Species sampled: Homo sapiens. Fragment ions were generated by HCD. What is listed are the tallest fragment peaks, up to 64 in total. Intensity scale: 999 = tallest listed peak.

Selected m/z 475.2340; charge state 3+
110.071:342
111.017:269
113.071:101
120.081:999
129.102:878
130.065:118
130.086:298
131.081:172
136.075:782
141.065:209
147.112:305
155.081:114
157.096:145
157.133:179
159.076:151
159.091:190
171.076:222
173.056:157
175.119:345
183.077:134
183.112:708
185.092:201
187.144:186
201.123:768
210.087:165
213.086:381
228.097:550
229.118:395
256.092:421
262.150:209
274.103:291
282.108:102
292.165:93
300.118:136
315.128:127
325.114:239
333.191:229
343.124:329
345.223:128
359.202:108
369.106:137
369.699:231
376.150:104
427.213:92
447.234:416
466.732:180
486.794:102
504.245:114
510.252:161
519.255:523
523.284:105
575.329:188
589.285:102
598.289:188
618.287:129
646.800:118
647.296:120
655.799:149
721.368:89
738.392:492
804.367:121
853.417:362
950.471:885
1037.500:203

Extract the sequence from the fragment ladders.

The precursor is at m/z 475.2340, its charge is 3+, and its neutral mass is 1422.680 Da.

The y ladder begins at 19.018 (water plus a proton) and is read from the C-terminus:
y1 147.112: +128.094 = K
y2 333.191: +186.079 = W
y3 447.234: +114.043 = N
y4 575.329: +128.095 = K
y5 738.392: +163.063 = Y
y6 853.417: +115.025 = D
y7 950.471: +97.054 = P
y8 1037.500: +87.029 = S
Difference between MH+ and the last y ion: 386.19 = an unread stretch

These singly charged ions give only part of the sequence: [386.19]SPDYKNWK.

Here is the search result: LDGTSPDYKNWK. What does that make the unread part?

LDGT accounts for the 386.19 gap (calc. 386.180).
Its calculated mass is 1422.678 Da, and the precursor gives 1422.680.

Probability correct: 99%
Annotation:
129.102  y1-H2O
130.086  y1-NH3
131.081  GT-CO internal
136.075  immonium Y
141.065  GT-H2O internal
147.112  y1
157.096  SP-CO internal
159.076  GT internal
159.091  immonium W
173.056  DG internal
185.092  SP internal
201.123  a2
213.086  PD internal
229.118  b2
256.092  DGT-H2O internal
274.103  DGT internal
282.108  SPD-H2O internal
292.165  YK internal
300.118  SPD internal
333.191  y2
369.699  y5++
376.150  PDY internal
427.213  y6++
447.234  y3
466.732  y7-H2O++
504.245  PDYK internal
510.252  y8-H2O++
519.255  y8++
575.329  y4
589.285  y10-H2O++
598.289  y10++
618.287  PDYKN internal
646.800  y11-H2O++
647.296  y11-NH3++
655.799  y11++
721.368  y5-NH3
738.392  y5
804.367  PDYKNW internal
853.417  y6
950.471  y7
1037.500  y8